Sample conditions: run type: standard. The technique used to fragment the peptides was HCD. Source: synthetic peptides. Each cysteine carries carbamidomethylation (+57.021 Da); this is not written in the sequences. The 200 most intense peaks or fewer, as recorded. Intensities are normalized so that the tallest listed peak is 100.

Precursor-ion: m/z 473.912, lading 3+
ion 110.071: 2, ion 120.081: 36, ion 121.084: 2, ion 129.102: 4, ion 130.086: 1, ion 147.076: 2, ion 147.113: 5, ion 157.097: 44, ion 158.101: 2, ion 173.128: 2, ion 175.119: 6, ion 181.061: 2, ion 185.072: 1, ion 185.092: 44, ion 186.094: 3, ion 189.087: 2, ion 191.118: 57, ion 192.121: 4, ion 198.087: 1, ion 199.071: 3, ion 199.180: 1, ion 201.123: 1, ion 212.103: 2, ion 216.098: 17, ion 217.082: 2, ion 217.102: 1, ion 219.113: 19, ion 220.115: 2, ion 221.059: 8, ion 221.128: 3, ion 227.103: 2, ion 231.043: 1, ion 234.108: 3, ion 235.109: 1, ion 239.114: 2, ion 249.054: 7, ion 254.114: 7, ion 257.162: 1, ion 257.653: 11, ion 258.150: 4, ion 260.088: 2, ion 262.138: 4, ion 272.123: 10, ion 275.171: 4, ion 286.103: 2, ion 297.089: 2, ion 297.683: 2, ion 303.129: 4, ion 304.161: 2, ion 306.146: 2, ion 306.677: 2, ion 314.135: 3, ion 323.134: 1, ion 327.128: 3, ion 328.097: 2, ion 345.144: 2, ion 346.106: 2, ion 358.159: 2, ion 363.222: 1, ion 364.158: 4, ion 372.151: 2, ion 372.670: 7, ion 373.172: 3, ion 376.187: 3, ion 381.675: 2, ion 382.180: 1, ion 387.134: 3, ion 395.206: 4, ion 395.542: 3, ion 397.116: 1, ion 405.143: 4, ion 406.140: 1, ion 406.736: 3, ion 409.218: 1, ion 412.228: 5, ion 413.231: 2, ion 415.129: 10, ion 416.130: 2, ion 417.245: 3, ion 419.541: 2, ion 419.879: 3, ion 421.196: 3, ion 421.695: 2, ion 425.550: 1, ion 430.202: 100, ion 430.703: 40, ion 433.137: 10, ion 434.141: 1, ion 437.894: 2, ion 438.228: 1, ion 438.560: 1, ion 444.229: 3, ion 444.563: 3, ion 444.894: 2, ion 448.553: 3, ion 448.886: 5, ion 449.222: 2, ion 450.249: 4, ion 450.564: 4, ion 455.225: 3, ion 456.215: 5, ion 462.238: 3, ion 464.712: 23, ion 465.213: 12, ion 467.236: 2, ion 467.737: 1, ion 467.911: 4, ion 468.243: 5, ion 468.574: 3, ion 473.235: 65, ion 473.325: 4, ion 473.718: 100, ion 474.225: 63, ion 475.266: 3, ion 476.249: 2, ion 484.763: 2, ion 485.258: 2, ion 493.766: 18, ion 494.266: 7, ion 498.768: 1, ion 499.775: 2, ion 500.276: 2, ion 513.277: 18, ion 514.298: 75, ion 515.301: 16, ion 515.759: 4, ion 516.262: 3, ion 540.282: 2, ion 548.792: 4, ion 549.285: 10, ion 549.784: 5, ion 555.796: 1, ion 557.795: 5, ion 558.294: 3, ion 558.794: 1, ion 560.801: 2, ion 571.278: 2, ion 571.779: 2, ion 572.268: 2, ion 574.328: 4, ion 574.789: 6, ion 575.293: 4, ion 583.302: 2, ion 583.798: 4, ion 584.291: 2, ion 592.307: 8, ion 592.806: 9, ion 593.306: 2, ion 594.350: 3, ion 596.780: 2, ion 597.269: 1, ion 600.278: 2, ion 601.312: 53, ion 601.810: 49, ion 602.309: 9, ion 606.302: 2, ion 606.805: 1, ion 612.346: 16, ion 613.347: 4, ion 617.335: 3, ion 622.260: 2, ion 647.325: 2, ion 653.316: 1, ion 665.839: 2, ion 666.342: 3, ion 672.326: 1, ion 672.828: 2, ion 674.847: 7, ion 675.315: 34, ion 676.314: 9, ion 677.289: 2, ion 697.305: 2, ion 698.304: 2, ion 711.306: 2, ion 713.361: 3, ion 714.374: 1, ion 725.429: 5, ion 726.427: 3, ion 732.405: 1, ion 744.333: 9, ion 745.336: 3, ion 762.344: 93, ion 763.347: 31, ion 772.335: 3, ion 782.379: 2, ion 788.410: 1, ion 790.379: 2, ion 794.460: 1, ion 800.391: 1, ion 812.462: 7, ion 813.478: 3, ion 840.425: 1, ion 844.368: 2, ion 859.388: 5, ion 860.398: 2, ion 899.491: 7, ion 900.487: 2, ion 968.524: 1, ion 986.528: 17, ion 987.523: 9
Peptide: AFSQSSSLVTHQK (prob. 0.99)
Formula: C61H98N18O21
Monoisotopic mass: 1418.7154 Da
Intensity explained: 29%
Order taken from the database: none
Fragment ions:
* 147.113 = y1
* 275.171 = y2
* 412.228 = y3
* 513.277 = y4
* 612.346 = y5
* 306.677 = y5++
* 725.429 = y6
* 363.222 = y6++
* 812.462 = y7
* 406.736 = y7++
* 899.491 = y8
* 450.249 = y8++
* 986.528 = y9
* 493.766 = y9++
* 557.795 = y10++
* 601.312 = y11++
* 674.847 = y12++
* 219.113 = b2
* 306.146 = b3
* 129.102 = y1-H2O
* 130.086 = y1-NH3
* 257.162 = y2-H2O
* 395.206 = y3-NH3
* 968.524 = y9-H2O
* 484.763 = y9-H2O++
* 485.258 = y9-NH3++
* 548.792 = y10-H2O++
* 549.285 = y10-NH3++
* 592.307 = y11-H2O++
* 665.839 = y12-H2O++
* 677.289 = b7-H2O
* 790.379 = b8-H2O
* 191.118 = a2
* 467.911 = precursor-H2O+++
* 303.129 = internal SQS
* 110.071 = imm H
* 120.081 = imm F
* 121.084 = imm F M+1
* 192.121 = a2 M+1
* 220.115 = b2 M+1
* 413.231 = y3 M+1
* 468.243 = precursor-H2O+++ M+1
* 468.574 = precursor-H2O+++ M+2
* 494.266 = y9++ M+1
* 549.784 = y10-NH3++ M+1
* 558.294 = y10++ M+1
* 558.794 = y10++ M+2
* 592.806 = y11-H2O++ M+1
* 593.306 = y11-H2O++ M+2
* 601.810 = y11++ M+1
* 602.309 = y11++ M+2
* 613.347 = y5 M+1
* 726.427 = y6 M+1
* 900.487 = y8 M+1
* 987.523 = y9 M+1